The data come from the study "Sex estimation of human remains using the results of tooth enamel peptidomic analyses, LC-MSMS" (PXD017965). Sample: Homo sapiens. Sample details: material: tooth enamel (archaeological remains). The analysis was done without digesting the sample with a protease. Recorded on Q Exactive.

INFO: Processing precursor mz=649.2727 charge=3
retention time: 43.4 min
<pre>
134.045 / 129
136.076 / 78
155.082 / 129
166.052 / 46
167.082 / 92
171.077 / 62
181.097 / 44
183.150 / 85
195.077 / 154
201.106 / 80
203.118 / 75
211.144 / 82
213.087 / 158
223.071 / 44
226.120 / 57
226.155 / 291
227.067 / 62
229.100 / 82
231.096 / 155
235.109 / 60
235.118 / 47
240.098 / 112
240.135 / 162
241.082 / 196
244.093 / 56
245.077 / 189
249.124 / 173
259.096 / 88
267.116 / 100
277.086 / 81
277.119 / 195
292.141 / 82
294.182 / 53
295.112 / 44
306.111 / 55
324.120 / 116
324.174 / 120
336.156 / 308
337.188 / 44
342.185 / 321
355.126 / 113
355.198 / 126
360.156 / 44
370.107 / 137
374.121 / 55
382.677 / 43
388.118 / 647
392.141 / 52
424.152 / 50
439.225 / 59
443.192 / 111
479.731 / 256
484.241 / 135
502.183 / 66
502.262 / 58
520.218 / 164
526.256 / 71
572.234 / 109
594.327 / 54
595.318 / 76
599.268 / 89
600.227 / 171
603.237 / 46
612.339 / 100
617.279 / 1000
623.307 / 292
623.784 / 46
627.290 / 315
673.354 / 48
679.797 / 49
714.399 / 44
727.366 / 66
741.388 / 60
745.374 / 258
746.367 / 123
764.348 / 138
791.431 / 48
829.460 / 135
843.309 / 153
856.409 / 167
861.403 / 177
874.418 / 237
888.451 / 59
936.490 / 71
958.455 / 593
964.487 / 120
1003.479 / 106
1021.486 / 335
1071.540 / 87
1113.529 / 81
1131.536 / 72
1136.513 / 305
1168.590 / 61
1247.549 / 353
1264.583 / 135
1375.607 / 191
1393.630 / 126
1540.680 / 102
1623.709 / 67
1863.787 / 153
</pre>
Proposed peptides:
  EEM(+15.99)FEQDFEKPKEED - 99%
Modifications: oxidation on M3; Formula: C83H120N18O34S; Error: +1.4 ppm; Bond coverage: 9 of 14; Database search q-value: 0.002; Organism: Homo sapiens; Measured neutral mass: 1944.796 Da; Stretches of unproven order: F4-E5, P11-E14
Marked peaks:
134.045  y1
231.096  a2
241.082  b2-H2O
245.077  y2-H2O
259.096  b2
337.188  internal-EKP-H2O
355.198  internal-EKP
374.121  y3-H2O
388.118  b3-H2O
424.152  internal-EM(+15.99)F
484.241  internal-PKEE
599.268  y5-H2O
617.279  y5
623.784  y10-H2O^2
727.366  y6-H2O
745.374  y6
856.409  y7-H2O
874.418  y7
1003.479  y8-H2O
1021.486  y8
1136.513  y9
1247.549  y10-NH3
1264.583  y10
1375.607  y11-H2O
1540.680  y12